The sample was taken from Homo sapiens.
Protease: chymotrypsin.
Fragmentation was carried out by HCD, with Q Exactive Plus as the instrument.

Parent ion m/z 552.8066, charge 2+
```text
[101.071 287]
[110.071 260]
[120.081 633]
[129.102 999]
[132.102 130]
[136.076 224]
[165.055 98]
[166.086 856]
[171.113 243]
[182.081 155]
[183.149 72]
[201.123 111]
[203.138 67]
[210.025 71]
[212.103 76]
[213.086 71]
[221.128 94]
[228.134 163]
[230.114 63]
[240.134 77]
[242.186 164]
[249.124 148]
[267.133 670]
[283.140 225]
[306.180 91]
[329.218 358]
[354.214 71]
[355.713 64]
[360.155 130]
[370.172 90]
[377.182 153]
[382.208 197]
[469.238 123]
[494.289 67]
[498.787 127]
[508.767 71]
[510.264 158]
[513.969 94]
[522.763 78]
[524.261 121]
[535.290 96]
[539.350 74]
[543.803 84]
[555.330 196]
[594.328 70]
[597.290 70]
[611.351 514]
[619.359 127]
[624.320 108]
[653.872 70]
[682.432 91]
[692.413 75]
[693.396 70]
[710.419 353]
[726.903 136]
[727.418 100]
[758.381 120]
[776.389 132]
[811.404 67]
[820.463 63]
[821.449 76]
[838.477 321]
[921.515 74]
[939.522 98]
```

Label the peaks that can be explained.
166.09 (y1); 267.13 (y2); 776.39 (y7); 242.19 (b2); 329.22 (b3); 611.35 (b6); 306.18 (b6++); 710.42 (b7); 355.71 (b7++); 838.48 (b8); 939.52 (b9); 249.12 (y2-H2O); 377.18 (y3-H2O); 758.38 (y7-H2O); 594.33 (b6-NH3); 692.41 (b7-H2O); 693.40 (b7-NH3); 820.46 (b8-H2O); 821.45 (b8-NH3); 921.52 (b9-H2O); 543.80 (precursor-H2O++); 201.12 (internal LS); 212.10 (internal QT-H2O); 228.13 (internal QV); 230.11 (internal QT); 283.14 (internal PGQ); 370.17 (internal SPGQ); 382.21 (internal PGQV); 510.26 (internal PGQVQ); 101.07 (immonium Q); 120.08 (immonium F)

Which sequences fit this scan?
KLSPGQVQTF [99%]

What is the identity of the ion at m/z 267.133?
The signal at m/z 267.133 is annotated y2: the last 2 residues (TF), charge 1+.

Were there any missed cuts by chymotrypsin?
Missed sites: 1, after L2.

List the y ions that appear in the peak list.
y1, y2 and y7.

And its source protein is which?
Voltage-gated monoatomic cation channel TMEM109 (TMEM109, Q9BVC6), residues 122 to 131.